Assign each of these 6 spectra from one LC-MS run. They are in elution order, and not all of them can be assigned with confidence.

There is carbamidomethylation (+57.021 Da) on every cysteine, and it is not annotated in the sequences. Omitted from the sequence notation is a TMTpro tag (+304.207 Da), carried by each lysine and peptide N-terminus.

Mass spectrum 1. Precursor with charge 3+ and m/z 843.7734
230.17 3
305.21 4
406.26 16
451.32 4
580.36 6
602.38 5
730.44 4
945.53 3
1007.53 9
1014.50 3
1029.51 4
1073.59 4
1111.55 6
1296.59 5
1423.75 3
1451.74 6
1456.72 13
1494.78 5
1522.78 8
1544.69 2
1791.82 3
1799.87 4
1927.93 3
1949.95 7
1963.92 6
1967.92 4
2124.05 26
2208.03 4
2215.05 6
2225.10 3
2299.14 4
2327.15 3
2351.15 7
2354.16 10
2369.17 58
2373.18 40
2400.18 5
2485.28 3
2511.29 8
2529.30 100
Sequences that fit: no peptide assigned

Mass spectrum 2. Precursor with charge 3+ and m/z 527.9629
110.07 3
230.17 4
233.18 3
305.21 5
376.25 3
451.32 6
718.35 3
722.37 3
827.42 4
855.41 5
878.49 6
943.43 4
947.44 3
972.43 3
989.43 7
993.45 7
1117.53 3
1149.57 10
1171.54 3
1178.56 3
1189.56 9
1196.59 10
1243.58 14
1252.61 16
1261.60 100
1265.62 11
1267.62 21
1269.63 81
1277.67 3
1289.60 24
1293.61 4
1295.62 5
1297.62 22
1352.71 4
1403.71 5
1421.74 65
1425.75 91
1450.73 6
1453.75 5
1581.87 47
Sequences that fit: {"AAQEEYIK and a sodium ion in place of a proton (+21.982 Da), position not fixed by the fragments": 0.40, "none of these": 0.60}
Assigned peaks: 1581.87 = parent; 451.32 = y1; 878.49 = y4; 305.21 = whole tag; 855.41 = b5; 827.42 = a5; 376.25 = b1

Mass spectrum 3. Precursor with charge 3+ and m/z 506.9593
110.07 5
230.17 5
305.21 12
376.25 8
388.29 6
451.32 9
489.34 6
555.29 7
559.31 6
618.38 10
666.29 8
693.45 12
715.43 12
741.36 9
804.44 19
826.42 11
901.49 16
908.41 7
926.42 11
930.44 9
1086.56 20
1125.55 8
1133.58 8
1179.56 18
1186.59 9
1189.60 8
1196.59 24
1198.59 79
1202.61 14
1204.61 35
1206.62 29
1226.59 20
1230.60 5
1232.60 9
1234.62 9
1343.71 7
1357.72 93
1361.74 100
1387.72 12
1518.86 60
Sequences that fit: {"AIEADIEK plus a sodium ion in place of a proton (+21.982 Da), site not determined": 0.40, "none of these": 0.60}
Assigned peaks: 1518.86 = parent; 901.49 = y5; 693.45 = y3; 305.21 = whole tag; 826.42 = b5; 618.38 = b3; 451.32 = y1; 376.25 = b1; 489.34 = b2

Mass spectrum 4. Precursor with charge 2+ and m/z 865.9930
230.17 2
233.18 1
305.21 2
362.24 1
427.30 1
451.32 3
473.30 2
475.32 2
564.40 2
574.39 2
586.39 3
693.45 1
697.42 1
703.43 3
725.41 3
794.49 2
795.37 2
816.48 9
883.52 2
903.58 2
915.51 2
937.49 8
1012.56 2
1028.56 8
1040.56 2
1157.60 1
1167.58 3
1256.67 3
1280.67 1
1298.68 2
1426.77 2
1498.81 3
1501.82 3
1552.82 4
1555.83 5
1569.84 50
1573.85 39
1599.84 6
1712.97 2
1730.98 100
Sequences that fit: {"GIVEPDTEIK with a sodium ion in place of a proton (+21.982 Da); the site is not settled": 0.40, "none of these": 0.60}
Assigned peaks: 1730.98 = parent; 937.49 = b6; 1028.56 = y6; 703.43 = b4; 451.32 = y1; 1256.67 = y8; 1167.58 = b8; 475.32 = b2; 794.49 = y4; 564.40 = y2; 574.39 = b3; 305.21 = whole tag; 1157.60 = y7; 362.24 = b1; 1280.67 = b9; 693.45 = y3

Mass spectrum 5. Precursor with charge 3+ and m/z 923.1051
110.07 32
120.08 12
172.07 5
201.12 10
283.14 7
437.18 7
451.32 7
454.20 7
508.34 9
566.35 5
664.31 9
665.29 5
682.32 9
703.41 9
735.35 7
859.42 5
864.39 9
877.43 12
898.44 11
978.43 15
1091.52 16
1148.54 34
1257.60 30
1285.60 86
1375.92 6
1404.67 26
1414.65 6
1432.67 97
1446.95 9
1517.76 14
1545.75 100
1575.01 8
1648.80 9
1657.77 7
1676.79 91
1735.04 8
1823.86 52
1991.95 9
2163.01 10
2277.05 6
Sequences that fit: {"DEDAENLGHFIMFPANGNIDLM": 0.99}
Error: -0.7 ppm | Termini: one end was not made by the enzyme | Stretches of unproven order: D1-D3, P14-A15, N16-G17, I19-M22
Assigned peaks: 1545.75 = b11; 1432.67 = b10; 1676.79 = b12; 1285.60 = b9; 1823.86 = b13; 1148.54 = b8; 110.07 = imm H; 1257.60 = a9; 1404.67 = a10; 1091.52 = b7; 978.43 = b6; 1517.76 = a11; 120.08 = imm F; 2163.01 = b17; 1648.80 = a12; 864.39 = b5; 664.31 = b3; 1991.95 = b15; 454.20 = PANGN internal; 735.35 = b4; 283.14 = PAN internal; 1414.65 = b10-H2O; 2277.05 = b18; 172.07 = NG internal

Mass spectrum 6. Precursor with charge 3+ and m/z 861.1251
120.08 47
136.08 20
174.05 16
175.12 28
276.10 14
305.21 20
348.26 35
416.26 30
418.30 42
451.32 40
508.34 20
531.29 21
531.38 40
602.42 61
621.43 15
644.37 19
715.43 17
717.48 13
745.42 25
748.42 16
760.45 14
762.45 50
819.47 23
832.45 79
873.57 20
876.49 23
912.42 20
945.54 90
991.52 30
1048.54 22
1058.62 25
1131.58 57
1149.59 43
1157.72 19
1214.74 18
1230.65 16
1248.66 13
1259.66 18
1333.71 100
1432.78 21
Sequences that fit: {"ILACGGDGTVGW[Dioxidation]ILSTLDQLR": 0.90}
Error: -0.3 ppm | Stretches of unproven order: G11-W12, Q19-L20
Assigned peaks: 1333.71 = y11; 945.54 = y8; 832.45 = y7; 602.42 = b3; 1131.58 = b9-H2O; 762.45 = b4; 1149.59 = b9; 418.30 = b1; 531.38 = b2; 416.26 = y3; 991.52 = b7; 175.12 = y1; 745.42 = y6; 1058.62 = y9; 819.47 = b5; 876.49 = b6; 1048.54 = b8; 1432.78 = y12; 531.29 = y4; 305.21 = whole tag; 644.37 = y5; 1259.66 = y10-NH3; 1230.65 = b10-H2O; 276.10 = GW[Dioxidation] internal; 1248.66 = b10

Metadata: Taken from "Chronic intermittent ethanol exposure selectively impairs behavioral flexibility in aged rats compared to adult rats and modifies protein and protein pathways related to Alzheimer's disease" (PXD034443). The sample under study is from Rattus norvegicus. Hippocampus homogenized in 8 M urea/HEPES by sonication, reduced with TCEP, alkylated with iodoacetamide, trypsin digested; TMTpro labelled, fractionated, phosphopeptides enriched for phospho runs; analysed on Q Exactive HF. Conditions of this sample: material: hippocampus; time: aged (70 weeks old at start); tmt mix: ethanol gavage and water gavage rats; fraction: 19. The protease here was trypsin. The experiment used Q Exactive HF as its mass spectrometer.